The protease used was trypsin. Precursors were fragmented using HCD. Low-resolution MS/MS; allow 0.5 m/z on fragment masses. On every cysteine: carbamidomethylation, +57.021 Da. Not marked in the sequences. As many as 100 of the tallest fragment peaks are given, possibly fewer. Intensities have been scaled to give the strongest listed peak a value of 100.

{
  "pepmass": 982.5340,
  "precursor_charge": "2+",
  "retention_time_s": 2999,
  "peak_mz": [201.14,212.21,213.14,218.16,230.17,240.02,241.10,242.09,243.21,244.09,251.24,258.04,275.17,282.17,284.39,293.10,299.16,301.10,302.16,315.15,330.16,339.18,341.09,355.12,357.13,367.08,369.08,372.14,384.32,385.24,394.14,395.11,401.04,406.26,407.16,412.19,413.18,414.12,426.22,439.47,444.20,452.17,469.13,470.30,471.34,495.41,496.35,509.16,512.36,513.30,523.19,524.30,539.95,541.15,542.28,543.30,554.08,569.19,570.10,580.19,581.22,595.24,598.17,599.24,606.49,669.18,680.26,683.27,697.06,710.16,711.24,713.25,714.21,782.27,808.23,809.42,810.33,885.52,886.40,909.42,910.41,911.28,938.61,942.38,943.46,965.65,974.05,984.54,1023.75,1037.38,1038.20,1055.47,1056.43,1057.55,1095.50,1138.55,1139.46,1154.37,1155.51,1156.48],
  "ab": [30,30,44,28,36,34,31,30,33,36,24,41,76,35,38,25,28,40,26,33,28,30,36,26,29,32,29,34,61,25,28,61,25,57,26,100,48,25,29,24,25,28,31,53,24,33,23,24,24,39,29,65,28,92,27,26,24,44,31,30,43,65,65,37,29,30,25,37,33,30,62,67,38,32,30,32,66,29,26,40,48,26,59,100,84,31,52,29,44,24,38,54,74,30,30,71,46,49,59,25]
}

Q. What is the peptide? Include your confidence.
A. KLGIEGLVVIGGDGSYMGAK
Match confidence: 99%

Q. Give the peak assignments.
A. y2+ +AK (218.16), y3+ +G (275.17), y4+ +M (406.26), y5+ +Y (569.19), y7+ +GS (713.25), y9+ +GD (885.52), y10+ +G (942.38), y11+ +I (1055.47), y12+ +V (1154.37), b3+ +KLG (299.16), b4+ +I (412.19), b5+ +E (541.15), b6+ +G (598.17), b7+ +L (711.24), b8+ +V (810.33), b9+ +V (909.42), y11-H2O+ (1037.38), b4-H2O+ (394.14), b5-H2O+ (523.19), b6-H2O+ (580.19), b5+ iso1 (542.28), y7+ iso1 (714.21)

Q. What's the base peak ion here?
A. The ion b4+ accounts for m/z 412.19: the first 4 residues (KLGI), charge 1+.

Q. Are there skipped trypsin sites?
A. missed=1; after K1.

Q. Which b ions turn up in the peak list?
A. b3, b4, b5, b6, b7, b8 and b9.

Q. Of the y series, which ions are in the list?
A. y2, y3, y4, y5, y7, y9, y10, y11 and y12.